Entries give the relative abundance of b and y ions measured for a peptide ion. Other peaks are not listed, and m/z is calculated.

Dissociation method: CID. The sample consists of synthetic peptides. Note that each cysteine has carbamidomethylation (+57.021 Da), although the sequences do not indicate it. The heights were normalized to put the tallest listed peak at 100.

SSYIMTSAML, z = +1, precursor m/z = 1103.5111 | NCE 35
[
451.219 ... 3 = b4
522.259 ... 5 = y5
582.259 ... 6 = b5
653.300 ... 7 = y6
683.307 ... 5 = b6
766.384 ... 1 = y7
770.339 ... 6 = b7
841.376 ... 51 = b8
929.447 ... 1 = y8
972.417 ... 100 = b9
1016.479 ... 1 = y9
]

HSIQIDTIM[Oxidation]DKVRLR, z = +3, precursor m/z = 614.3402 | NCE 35
[
175.119 ... 1 = y1
222.656 ... 1 = y3^2
225.098 ... 10 = b2
272.190 ... 2 = y4^2
288.203 ... 3 = y2
290.166 ... 5 = b5^2
336.237 ... 25 = y5^2
338.182 ... 3 = b3
393.751 ... 1 = y6^2
398.203 ... 1 = b7^2
444.304 ... 2 = y3
466.241 ... 3 = b4
467.269 ... 2 = y7^2
523.811 ... 3 = y8^2
528.263 ... 2 = b9^2
543.373 ... 3 = y4
574.334 ... 30 = y9^2
579.325 ... 6 = b5
585.777 ... 21 = b10^2
631.848 ... 8 = y10^2
649.824 ... 1 = b11^2
671.468 ... 6 = y5
688.390 ... 12 = y11^2
694.352 ... 12 = b6
699.358 ... 1 = b12^2
752.419 ... 25 = y12^2
777.409 ... 33 = b13^2
786.494 ... 2 = y6
795.400 ... 1 = b7
808.961 ... 82 = y13^2
833.951 ... 7 = b14^2
852.477 ... 100 = y14^2
908.484 ... 1 = b8
933.530 ... 1 = y7
1046.614 ... 1 = y8
1055.519 ... 1 = b9
1170.546 ... 3 = b10
]

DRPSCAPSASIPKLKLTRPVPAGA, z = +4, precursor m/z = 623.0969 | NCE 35
[
185.098 ... 1 = b3^2
218.114 ... 1 = y3
272.135 ... 3 = b2
308.629 ... 3 = b5^2
315.166 ... 8 = y4
334.198 ... 1 = y7^2
337.210 ... 1 = y10^3
344.148 ... 16 = b6^2
369.188 ... 1 = b3
392.674 ... 6 = b7^2
414.235 ... 1 = y5
417.603 ... 1 = y12^3
436.190 ... 4 = b8^2
441.264 ... 2 = y9^2
449.954 ... 1 = y13^3
456.220 ... 2 = b4
456.563 ... 2 = b13^3
471.709 ... 5 = b9^2
487.649 ... 1 = y14^3
494.257 ... 1 = b14^3
505.311 ... 2 = y10^2
511.287 ... 2 = y6
515.225 ... 5 = b10^2
516.659 ... 7 = y15^3
536.956 ... 3 = b15^3
540.338 ... 6 = y16^3
569.349 ... 7 = y17^3
574.650 ... 4 = b16^3
608.333 ... 6 = b17^3
616.251 ... 2 = b5
625.379 ... 1 = y19^3
660.367 ... 6 = b18^3
667.389 ... 3 = y7
674.427 ... 20 = y13^2
678.722 ... 3 = y20^3
684.340 ... 1 = b13^2
687.288 ... 60 = b6
730.969 ... 12 = y14^2
740.084 ... 8 = y22^3
740.882 ... 5 = b14^2
758.091 ... 8 = b21^3
768.436 ... 7 = y8
774.485 ... 42 = y15^2
784.341 ... 4 = b7
792.118 ... 4 = y23^3
804.930 ... 8 = b15^2
810.004 ... 30 = y16^2
853.520 ... 37 = y17^2
861.472 ... 2 = b16^2
871.373 ... 3 = b8
881.520 ... 4 = y9
902.046 ... 100 = y18^2
937.565 ... 3 = y19^2
942.410 ... 1 = b9
1009.615 ... 1 = y10
1017.580 ... 1 = y20^2
1029.442 ... 2 = b10
1038.573 ... 1 = b19^2
1088.107 ... 1 = b20^2
1109.622 ... 1 = y22^2
1122.699 ... 1 = y11
1136.633 ... 1 = b21^2
1142.526 ... 1 = b11
1200.663 ... 1 = b23^2
1250.794 ... 1 = y12
1347.847 ... 1 = y13
]

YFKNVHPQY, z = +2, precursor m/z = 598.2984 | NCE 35
[
182.081 ... 2 = y1
277.142 ... 1 = b4^2
310.140 ... 6 = y2
311.139 ... 10 = b2
322.164 ... 1 = y5^2
326.676 ... 1 = b5^2
379.185 ... 1 = y6^2
395.206 ... 2 = b6^2
407.193 ... 100 = y3
439.234 ... 3 = b3
443.233 ... 33 = y7^2
507.761 ... 52 = b8^2
516.767 ... 38 = y8^2
544.251 ... 17 = y4
553.277 ... 9 = b4
]

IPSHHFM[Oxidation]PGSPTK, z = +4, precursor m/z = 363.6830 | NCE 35
[
124.584 ... 1 = y2^2
147.113 ... 5 = y1
173.110 ... 19 = y3^2
191.436 ... 1 = b5^3
211.144 ... 9 = b2
216.626 ... 4 = y4^2
218.121 ... 2 = b4^2
240.459 ... 1 = b6^3
245.137 ... 1 = y5^2
248.160 ... 9 = y2
286.651 ... 7 = b5^2
289.471 ... 20 = b7^3
293.663 ... 3 = y6^2
298.176 ... 1 = b3
321.822 ... 5 = b8^3
345.213 ... 95 = y3
360.185 ... 1 = b6^2
367.181 ... 1 = y7^2
385.519 ... 1 = y10^3
402.190 ... 3 = b11^3
414.529 ... 13 = y11^3
432.245 ... 56 = y4
433.703 ... 60 = b7^2
435.235 ... 100 = b4
440.715 ... 16 = y8^2
446.880 ... 34 = y12^3
482.229 ... 2 = b8^2
489.267 ... 6 = y5
510.740 ... 25 = b9^2
554.256 ... 28 = b10^2
572.294 ... 1 = b5
577.774 ... 1 = y10^2
586.320 ... 2 = y6
602.782 ... 1 = b11^2
621.290 ... 1 = y11^2
653.306 ... 1 = b12^2
669.817 ... 1 = y12^2
719.362 ... 1 = b6
866.398 ... 1 = b7
880.423 ... 1 = y8
]

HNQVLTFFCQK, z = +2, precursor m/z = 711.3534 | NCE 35
[
252.109 ... 29 = b2
275.171 ... 3 = y2
347.188 ... 1 = b6^2
365.173 ... 1 = y5^2
380.168 ... 10 = b3
420.722 ... 2 = b7^2
435.202 ... 25 = y3
472.239 ... 1 = y7^2
479.236 ... 33 = b4
521.773 ... 3 = y8^2
574.271 ... 2 = b9^2
582.270 ... 39 = y4
592.320 ... 35 = b5
642.824 ... 8 = y10^2
693.368 ... 60 = b6
729.339 ... 37 = y5
830.387 ... 75 = y6
840.436 ... 29 = b7
943.471 ... 100 = y7
987.505 ... 27 = b8
1042.539 ... 65 = y8
1147.535 ... 16 = b9
1170.598 ... 74 = y9
1275.594 ... 12 = b10
1284.641 ... 60 = y10
]

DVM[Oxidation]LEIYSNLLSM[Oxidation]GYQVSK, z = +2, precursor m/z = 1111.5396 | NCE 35
[
333.213 ... 9 = y3
362.138 ... 3 = b3
461.272 ... 21 = y4
475.222 ... 3 = b4
571.300 ... 1 = y10^2
604.265 ... 14 = b5
624.335 ... 7 = y5
671.837 ... 1 = y12^2
681.357 ... 34 = y6
717.349 ... 20 = b6
828.392 ... 30 = y7
874.432 ... 2 = y15^2
880.412 ... 19 = b7
915.424 ... 100 = y8
930.974 ... 2 = y16^2
967.444 ... 10 = b8
1004.492 ... 4 = y17^2
1028.508 ... 35 = y9
1054.026 ... 3 = y18^2
1081.487 ... 8 = b9
1141.592 ... 13 = y10
1194.571 ... 40 = b10
1255.635 ... 19 = y11
1307.655 ... 52 = b11
1342.667 ... 37 = y12
1394.687 ... 11 = b12
1505.730 ... 27 = y13
1541.723 ... 10 = b13
1598.744 ... 4 = b14
1618.815 ... 9 = y14
1747.857 ... 5 = y15
1761.807 ... 23 = b15
1860.941 ... 2 = y16
1889.866 ... 18 = b16
1988.934 ... 23 = b17
]

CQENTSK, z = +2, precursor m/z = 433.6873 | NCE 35
[
147.113 ... 27 = y1
234.145 ... 29 = y2
289.096 ... 88 = b2
335.193 ... 16 = y3
418.139 ... 16 = b3
449.235 ... 40 = y4
532.182 ... 9 = b4
578.278 ... 100 = y5
633.230 ... 10 = b5
706.337 ... 12 = y6
720.262 ... 12 = b6
]